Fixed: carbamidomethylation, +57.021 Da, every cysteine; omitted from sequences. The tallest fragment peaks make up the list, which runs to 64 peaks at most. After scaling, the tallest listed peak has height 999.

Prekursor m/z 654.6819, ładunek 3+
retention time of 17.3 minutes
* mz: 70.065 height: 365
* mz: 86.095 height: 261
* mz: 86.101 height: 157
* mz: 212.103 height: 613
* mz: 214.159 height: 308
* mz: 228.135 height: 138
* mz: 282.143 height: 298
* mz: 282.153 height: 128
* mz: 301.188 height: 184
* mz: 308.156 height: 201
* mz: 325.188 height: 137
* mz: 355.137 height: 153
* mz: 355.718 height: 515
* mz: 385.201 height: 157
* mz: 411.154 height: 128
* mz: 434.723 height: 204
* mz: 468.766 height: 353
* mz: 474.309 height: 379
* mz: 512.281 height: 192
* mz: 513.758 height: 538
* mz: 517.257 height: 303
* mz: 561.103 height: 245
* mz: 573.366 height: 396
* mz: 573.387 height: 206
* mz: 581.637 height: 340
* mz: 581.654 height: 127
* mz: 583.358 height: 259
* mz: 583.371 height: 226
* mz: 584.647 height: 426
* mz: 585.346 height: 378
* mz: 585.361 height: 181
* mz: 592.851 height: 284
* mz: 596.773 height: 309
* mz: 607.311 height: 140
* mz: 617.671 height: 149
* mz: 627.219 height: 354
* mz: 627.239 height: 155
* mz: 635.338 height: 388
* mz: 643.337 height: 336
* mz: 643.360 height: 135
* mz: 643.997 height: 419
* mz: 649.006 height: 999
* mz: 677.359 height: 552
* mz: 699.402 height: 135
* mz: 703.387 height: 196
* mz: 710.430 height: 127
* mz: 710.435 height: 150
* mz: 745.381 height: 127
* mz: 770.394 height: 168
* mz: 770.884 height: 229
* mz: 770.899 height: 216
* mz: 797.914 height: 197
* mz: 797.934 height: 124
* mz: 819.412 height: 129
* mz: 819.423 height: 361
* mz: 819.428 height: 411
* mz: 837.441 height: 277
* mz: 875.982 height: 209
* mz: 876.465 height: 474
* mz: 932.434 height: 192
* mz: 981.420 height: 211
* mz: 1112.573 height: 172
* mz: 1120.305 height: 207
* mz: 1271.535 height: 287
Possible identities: no reliable match
Measured neutral mass: 1961.024 Da

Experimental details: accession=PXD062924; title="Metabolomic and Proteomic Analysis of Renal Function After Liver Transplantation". Sample origin: Homo sapiens. The sample: run type: pooled QC; method: iterative MS/MS, 4 µl injection, HSA/immunoglobulin depleted. Digestion protease: trypsin. MS2 fragmentation method: CID.